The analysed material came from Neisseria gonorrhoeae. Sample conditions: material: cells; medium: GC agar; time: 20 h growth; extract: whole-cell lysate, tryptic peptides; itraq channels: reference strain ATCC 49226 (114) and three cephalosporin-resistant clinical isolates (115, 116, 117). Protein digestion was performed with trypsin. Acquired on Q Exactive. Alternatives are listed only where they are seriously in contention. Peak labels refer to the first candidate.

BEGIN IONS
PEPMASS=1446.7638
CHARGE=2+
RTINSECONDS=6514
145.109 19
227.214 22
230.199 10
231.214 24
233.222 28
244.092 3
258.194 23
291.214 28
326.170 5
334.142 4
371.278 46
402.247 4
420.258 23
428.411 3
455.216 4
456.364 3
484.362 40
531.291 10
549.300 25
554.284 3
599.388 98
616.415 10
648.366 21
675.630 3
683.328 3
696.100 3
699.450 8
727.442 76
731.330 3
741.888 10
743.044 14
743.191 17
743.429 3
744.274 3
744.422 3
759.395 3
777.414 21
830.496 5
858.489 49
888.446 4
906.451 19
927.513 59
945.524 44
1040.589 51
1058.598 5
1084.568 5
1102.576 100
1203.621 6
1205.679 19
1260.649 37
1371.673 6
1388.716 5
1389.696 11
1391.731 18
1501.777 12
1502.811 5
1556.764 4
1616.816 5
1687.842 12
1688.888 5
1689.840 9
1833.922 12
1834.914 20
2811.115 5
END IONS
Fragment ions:
y(1) +K[+144.1021]: 291.214
y(2) +E: 420.258
y(3) +E: 549.300
y(4) +V: 648.366
y(5) +E: 777.414
y(6) +E: 906.451
y(8) +PV: 1102.576
y(9) +T: 1203.621
y(10) +G: 1260.649
y(11) +Q: 1388.716
y(12) +L: 1501.777
y(13) +D: 1616.816
y(14) +A: 1687.842
y(15) +F: 1834.914
b(1) +[+144.1021]-I: 258.194
b(2) +L: 371.278
b(3) +I: 484.362
b(4) +D: 599.388
b(5) +Q: 727.442
b(6) +M: 858.489
b(7) +S: 945.524
b(8) +I: 1058.598
b(9) +F: 1205.679
b(11) +AD: 1391.731
y(2)-H2O: 402.247
y(3)-H2O: 531.291
y(5)-H2O: 759.395
y(6)-H2O: 888.446
y(8)-H2O: 1084.568
y(11)-NH3: 1371.673
b(7)-H2O: 927.513
b(8)-H2O: 1040.589
a(1): 230.199
a(3): 456.364
a(5): 699.450
a(6): 830.496
internal DQ: 244.092
internal PVE: 326.170
internal FAD: 334.142
internal PVEE: 455.216
internal PVEEV: 554.284
internal PVEEVE: 683.328
tag ion: 145.109
Proposed peptides:
#1 [+144.1021]-ILIDQMSIFADLQGTPVEEVEEK[+144.1021] (confident)
Modifications: an iTRAQ 4-plex tag on the N-terminus and an iTRAQ 4-plex tag on K23
Chemical formula: C123[13C]6H210N28[15N]2O42S
Mass error: +1.7 ppm
Matched intensity: 83%
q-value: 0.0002
From protein: DNA-directed RNA polymerase subunit alpha (rpoA, Q5F5V2)
Precursor neutral mass: 2891.513 Da
Order not shown by the fragments: P16-V17